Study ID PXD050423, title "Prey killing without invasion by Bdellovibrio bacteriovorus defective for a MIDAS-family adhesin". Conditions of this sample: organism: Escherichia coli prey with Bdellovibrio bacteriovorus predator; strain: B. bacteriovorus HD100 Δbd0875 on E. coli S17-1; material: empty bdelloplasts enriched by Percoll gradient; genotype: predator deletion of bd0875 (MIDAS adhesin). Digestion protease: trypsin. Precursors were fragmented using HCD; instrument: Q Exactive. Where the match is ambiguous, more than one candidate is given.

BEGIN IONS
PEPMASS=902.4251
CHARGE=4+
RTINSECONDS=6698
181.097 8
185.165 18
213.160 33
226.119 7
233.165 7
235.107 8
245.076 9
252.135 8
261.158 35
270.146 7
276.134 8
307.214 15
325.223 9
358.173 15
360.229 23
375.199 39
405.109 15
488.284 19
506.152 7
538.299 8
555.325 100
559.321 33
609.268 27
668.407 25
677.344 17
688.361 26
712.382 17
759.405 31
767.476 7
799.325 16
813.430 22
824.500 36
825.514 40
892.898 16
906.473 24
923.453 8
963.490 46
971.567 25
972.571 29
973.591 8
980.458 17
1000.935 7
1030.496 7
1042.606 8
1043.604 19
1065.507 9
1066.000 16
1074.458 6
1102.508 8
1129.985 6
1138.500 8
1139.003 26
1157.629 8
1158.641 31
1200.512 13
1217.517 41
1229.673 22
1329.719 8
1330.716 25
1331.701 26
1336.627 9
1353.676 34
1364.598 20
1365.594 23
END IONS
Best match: KPVNSWTC[Carbamidomethyl]EDFLAVDESFQPTAVGFAEALNNK and a sodium ion in place of a proton (+21.982 Da), position not fixed by the fragments
Match confidence: 0.90
Precursor neutral mass: 3605.671 Da
Ions assigned: 963.490 = y9; 1217.517 = b10; 375.199 = y3; 261.158 = y2; 559.321 = y5; 759.405 = y7; 609.268 = b10++; 1331.701 = y13; 688.361 = y6; 906.473 = y8; 1365.594 = b11 M+1; 813.430 = b7; 1364.598 = b11; 488.284 = y4; 980.458 = y18++; 712.382 = b6; 1066.000 = y20++ M+1; 892.898 = b15++; 307.214 = b3-H2O; 358.173 = y3-NH3; 405.109 = int(C[Carbamidomethyl]ED); 1200.512 = b10-NH3; 1065.507 = y20++; 245.076 = int(ED); 325.223 = b3; 252.135 = int(PTA-H2O); 235.107 = int(SF); 1102.508 = b9; 276.134 = int(FQ); 1138.500 = b19++; 1000.935 = b17++; 506.152 = int(TC[Carbamidomethyl]ED); 270.146 = int(PTA); 226.119 = int(QP); 1074.458 = b18++; 1129.985 = b19-NH3++